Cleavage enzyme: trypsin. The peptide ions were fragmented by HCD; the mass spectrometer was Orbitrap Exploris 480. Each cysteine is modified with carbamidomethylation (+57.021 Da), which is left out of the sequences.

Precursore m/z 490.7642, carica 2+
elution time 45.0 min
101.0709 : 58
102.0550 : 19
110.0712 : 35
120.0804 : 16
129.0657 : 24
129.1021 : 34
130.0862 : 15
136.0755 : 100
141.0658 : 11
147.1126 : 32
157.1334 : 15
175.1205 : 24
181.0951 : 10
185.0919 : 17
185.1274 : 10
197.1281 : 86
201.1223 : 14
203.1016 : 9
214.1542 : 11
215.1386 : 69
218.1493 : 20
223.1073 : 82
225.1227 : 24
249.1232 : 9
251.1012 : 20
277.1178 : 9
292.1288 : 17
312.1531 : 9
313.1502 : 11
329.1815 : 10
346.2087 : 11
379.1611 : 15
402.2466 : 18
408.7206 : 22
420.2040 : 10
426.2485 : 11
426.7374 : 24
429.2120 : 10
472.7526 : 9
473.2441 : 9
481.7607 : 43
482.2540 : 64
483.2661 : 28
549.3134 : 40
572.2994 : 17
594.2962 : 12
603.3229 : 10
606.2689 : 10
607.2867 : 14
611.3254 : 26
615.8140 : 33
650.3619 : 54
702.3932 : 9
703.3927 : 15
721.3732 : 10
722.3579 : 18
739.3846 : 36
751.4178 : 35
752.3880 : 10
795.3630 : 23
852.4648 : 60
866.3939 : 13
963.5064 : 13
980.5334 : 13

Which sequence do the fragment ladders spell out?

The precursor m/z of 490.7642 at charge 2+ translates to a neutral mass of 979.514 Da.

The y ions, taken from the C-terminus, build up from water plus a proton (19.018):
y1 147.1126: +128.0948 = K
y2 218.1493: +71.0367 = A
y3 346.2087: +128.0594 = Q
y4 483.2661: +137.0574 = H
y5 611.3254: +128.0593 = Q
y6 739.3846: +128.0592 = Q
y7 852.4648: +113.0802 = L/I
From: last y ion; to: whole peptide (MH+); difference: 128.06 = Q

QLQQHQAK matches; calculated mass 979.520 Da. Note that the steps do not separate L from I.

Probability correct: 99%
Explained peaks:
y1: 147.1126
y2: 218.1493
y3: 346.2087
y4: 483.2661
y5: 611.3254
y6: 739.3846
y7: 852.4648
y7^2+: 426.7374
y1-18: 129.1021
y1-17: 130.0862
y2-17: 201.1223
y3-17: 329.1815
y5-17: 594.2962
y6-17: 722.3579
b2-17: 225.1227
a1: 101.0709
a2: 214.1542
p-18^2+: 481.7607
p-17^2+: 482.2540
H immonium: 110.0712